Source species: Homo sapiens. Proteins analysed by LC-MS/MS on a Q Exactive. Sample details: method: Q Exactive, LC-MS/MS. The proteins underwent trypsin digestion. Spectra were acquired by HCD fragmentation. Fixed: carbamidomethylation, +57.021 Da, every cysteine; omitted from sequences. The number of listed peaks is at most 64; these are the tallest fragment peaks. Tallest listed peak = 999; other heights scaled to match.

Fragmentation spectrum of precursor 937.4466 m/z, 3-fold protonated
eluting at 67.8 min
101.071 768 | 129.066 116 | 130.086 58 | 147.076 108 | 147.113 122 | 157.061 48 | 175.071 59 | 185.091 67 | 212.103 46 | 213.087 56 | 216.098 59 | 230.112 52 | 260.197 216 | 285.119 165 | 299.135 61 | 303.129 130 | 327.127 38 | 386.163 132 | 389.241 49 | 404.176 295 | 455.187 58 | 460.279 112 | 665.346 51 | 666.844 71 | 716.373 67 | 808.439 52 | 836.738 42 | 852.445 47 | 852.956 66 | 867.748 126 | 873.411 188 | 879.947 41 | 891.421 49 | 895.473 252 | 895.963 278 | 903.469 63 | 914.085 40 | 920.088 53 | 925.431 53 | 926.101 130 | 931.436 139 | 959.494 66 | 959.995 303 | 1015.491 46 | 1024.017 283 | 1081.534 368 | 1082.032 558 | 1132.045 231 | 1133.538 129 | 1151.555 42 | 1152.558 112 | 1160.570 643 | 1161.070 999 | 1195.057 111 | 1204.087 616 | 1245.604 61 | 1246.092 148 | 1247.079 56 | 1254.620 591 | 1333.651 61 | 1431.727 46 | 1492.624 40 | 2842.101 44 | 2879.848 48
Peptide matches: {"SSQTSGTN(+0.98)EQSSAIVSARDSEQVAELK": "90%", "SSQTSGTNEQ(+0.98)SSAIVSARDSEQVAELK": "5%"}
Positional isomers that this scan does not fully resolve.
Molecular formula: C112H188N34O50 | Calculated monoisotopic mass: 2809.3214 Da | Mass error: -1.2 ppm | Explained intensity: 77% | Cleavages seen: 17 of 26 | Organism: Homo sapiens | Order not shown by the fragments: A13-I14, S16-D19, S20-V23
What each peak is (first sequence):
mz,ion
101.071,Q immonium
130.086,y1-NH3
147.076,a2
147.113,y1
157.061,b2-H2O
175.071,b2
212.103,int QT-H2O
216.098,int SQ
230.112,int QT
260.197,y2
285.119,b3-H2O
303.129,b3
386.163,b4-H2O
389.241,y3
404.176,b4
460.279,y4
666.844,y12++
716.373,y13++
808.439,y15++
836.738,y24+++
895.473,y17++
903.469,y8
931.436,precursor-H2O+++
959.494,y18++
1015.491,y19-NH3++
1024.017,y19++
1081.534,y20++
1082.032,y20++ 13C
1132.045,y21++
1151.555,y22-H2O++
1160.570,y22++
1161.070,y22++ 13C
1195.057,y23-H2O++
1204.087,y23++
1245.604,y24-H2O++
1246.092,y24-NH3++
1254.620,y24++
1431.727,y13